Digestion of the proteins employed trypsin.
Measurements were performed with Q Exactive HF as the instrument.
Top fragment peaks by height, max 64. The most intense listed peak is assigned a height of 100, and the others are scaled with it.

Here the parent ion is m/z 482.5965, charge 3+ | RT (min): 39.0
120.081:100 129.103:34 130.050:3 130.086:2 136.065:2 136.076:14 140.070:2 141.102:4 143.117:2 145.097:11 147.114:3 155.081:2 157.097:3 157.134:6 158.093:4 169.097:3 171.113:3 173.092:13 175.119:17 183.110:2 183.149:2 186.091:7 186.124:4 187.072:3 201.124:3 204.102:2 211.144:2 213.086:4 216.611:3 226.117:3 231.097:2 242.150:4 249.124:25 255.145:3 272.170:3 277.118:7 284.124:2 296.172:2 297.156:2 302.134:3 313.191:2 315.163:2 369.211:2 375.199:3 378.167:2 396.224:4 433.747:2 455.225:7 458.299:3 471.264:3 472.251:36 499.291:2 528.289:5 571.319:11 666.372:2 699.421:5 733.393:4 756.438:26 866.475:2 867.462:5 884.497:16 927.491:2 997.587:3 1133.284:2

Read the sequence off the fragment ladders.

Charge 3+ and m/z 482.5965 put the neutral mass of the precursor at 1444.768 Da.

y series, read from the C-terminus, starting from water plus a proton (19.018):
y1 175.119: +156.101 = R
y3 375.199: +200.080 = possibly A + E, or C + P (order not shown)
y4 472.251: +97.052 = P
y5 571.319: +99.068 = V
y6 699.421: +128.102 = K
y7 756.438: +57.017 = G
y8 884.497: +128.059 = Q
y9 997.587: +113.090 = L/I
Gap from the last y ion to MH+: 448.19 = a stretch that the mass alone does not identify

The b series is read from the N-terminus and starts from a proton (1.007):
b2 277.118: +276.111 = possibly E + F (order not shown)
b3 378.167: +101.049 = T

From b 378.167, y 997.587 and the neutral mass: 71.03 = A

From these steps alone: [276.111 Da]TALQGKVP[200.080 Da]R. L stands for leucine or isoleucine, which have the same mass.

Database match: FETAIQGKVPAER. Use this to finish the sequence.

- FE: calculated 276.111, observed 276.111
- AE: calculated 200.080, observed 200.080
Its calculated mass is 1444.767 Da, and the precursor gives 1444.768.

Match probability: 0.99
Marked peaks: 120.081 imm. F; 472.251 y4; 756.438 y7; 249.124 a2; 175.119 y1; 884.497 y8; 173.092 int. TA; 571.319 y5; 145.097 int. TA-CO; 277.118 b2; 455.225 y4-NH3; 867.462 y8-NH3; 699.421 y6; 186.124 int. GK; 213.086 int. ET-H2O; 141.102 int. PA-CO; 242.150 int. IQ; 158.093 y1-NH3; 997.587 y9; 169.097 int. PA; 375.199 y3; 302.134 int. ETA; 155.081 int. TA-H2O; 866.475 y8-H2O; 499.291 y9^2+; 378.167 b3; 284.124 int. ETA-H2O; 231.097 int. ET; 433.747 y8-H2O^2+